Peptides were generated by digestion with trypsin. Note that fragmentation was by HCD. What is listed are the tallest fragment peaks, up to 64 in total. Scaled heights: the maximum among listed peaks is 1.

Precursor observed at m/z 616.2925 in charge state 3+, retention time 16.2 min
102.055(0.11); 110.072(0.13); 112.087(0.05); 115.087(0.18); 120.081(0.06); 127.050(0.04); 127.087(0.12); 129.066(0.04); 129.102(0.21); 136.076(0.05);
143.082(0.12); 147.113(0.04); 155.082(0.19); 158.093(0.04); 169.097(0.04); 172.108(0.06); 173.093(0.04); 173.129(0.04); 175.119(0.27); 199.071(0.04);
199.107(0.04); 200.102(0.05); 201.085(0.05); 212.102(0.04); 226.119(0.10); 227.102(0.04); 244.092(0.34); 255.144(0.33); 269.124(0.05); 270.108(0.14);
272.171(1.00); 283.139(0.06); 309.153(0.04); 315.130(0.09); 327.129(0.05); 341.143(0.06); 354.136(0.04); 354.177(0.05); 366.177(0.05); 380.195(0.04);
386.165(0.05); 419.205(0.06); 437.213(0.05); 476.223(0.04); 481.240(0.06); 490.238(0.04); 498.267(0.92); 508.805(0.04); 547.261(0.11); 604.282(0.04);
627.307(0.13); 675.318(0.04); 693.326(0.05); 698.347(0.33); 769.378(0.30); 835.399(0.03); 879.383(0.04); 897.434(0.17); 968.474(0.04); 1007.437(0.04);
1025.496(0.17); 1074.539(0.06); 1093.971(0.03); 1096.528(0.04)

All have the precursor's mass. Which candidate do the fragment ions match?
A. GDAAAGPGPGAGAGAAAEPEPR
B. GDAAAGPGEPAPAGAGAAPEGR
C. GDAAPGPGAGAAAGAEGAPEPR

A fits best.

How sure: 99%
Interpreted peaks: imm. E 102.055 | imm. R-NH3 112.087 | AA-CO internal 115.087 | GP-CO internal 127.087 | AG internal 129.066 | AA internal 143.082 | GP internal 155.082 | y1-NH3 158.093 | AE-CO internal 173.093 | y1 175.119 | EP-CO internal 199.107 | AAG internal 200.102 | AE internal 201.085 | GPG internal 212.102 | AGP internal 226.119 | EP internal 227.102 | b3 244.092 | y2-NH3 255.144 | y2 272.171 | AGPG internal 283.139 | GPGP internal 309.153 | b4 315.130 | PGAGA internal 354.177 | b5 386.165 | PGPGAG internal 437.213 | y10-NH3++ 476.223 | y4-NH3 481.240 | y4 498.267 | y5 627.307 | y6 698.347 | y7 769.378 | b12 879.383 | y9 897.434 | y10 968.474 | b14 1007.437 | y11 1025.496 | y12 1096.528